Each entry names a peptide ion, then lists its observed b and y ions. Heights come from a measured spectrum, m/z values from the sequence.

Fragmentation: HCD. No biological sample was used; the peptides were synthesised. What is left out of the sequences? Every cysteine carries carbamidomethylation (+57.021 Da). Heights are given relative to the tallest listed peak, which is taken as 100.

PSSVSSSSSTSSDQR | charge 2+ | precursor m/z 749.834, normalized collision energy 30
175.119 / 3 [y1]
185.092 / 22 [b2]
272.124 / 29 [b3]
303.178 / 49 [y2]
371.193 / 25 [b4]
458.225 / 10 [b5]
592.269 / 9 [y5]
657.792 / 3 [y13²⁺]
693.316 / 5 [y6]
701.308 / 3 [y14²⁺]
780.348 / 14 [y7]
867.380 / 20 [y8]
954.412 / 32 [y9]
1041.444 / 48 [y10]
1128.476 / 100 [y11]
1196.491 / 15 [b13]
1227.545 / 12 [y12]
1314.577 / 16 [y13]
1401.609 / 11 [y14]

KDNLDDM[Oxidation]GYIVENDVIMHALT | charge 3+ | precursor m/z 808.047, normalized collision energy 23
120.066 / 40 [y1]
233.150 / 15 [y2]
441.246 / 13 [y4]
534.719 / 36 [b9²⁺]
572.286 / 25 [y5]
591.261 / 45 [b10²⁺]
621.313 / 11 [y11²⁺]
640.795 / 36 [b11²⁺]
677.855 / 6 [y12²⁺]
685.370 / 33 [y6]
705.316 / 33 [b12²⁺]
784.439 / 15 [y7]
819.851 / 41 [b14²⁺]
869.385 / 16 [b15²⁺]
899.466 / 11 [y8]
905.367 / 16 [b8]
1013.508 / 31 [y9]
1059.977 / 8 [b18²⁺]
1068.430 / 60 [b9]
1095.496 / 100 [b19²⁺]
1142.551 / 25 [y10]
1152.038 / 36 [b20²⁺]
1181.514 / 48 [b10]
1241.620 / 19 [y11]
1280.583 / 13 [b11]

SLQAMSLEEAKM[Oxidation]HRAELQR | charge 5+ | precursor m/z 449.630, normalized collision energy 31
175.119 / 39 [y1]
201.123 / 51 [b2]
329.182 / 8 [b3]
386.725 / 10 [y6²⁺]
419.228 / 49 [y10³⁺]
455.254 / 44 [y7²⁺]
462.242 / 31 [y11³⁺]
505.256 / 97 [y12³⁺]
528.772 / 47 [y8²⁺]
531.260 / 18 [b5]
542.951 / 51 [y13³⁺]
545.304 / 10 [y4]
571.962 / 100 [y14³⁺]
592.819 / 29 [y9²⁺]
616.341 / 25 [y5]
618.292 / 29 [b6]
628.338 / 62 [y10²⁺]
639.321 / 12 [y16³⁺]
692.859 / 60 [y11²⁺]
731.376 / 19 [b7]
757.381 / 74 [y12²⁺]
857.439 / 17 [y14²⁺]